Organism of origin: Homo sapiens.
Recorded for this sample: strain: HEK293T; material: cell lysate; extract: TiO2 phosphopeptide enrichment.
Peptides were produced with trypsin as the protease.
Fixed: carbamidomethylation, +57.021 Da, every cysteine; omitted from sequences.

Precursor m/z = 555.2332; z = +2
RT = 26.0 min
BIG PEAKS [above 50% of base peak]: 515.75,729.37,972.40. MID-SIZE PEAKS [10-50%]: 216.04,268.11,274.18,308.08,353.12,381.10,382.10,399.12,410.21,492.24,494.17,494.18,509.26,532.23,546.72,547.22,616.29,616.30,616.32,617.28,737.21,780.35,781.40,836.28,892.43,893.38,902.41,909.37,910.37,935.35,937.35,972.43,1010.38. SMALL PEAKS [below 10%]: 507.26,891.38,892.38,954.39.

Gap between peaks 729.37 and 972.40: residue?
The residue matching the gap of 243.03 is tyrosine (Y) with phosphorylation, residue mass 243.03.

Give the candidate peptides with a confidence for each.
HY[+79.9663]IY[+79.9663]VVR
Probability: 0.99

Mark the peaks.
972.40	y6
729.37	y5
494.18	b3
737.21	b4
935.35	b6
546.72	precursor-NH3++
547.22	precursor-NH3++ M+1
274.18	y2
616.29	y4
381.10	b2
216.04	imm(Y(ph))
836.28	b5

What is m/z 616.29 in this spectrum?
Ion y4 is the peak at m/z 616.29: the last 4 residues (YVVR), charge 1+.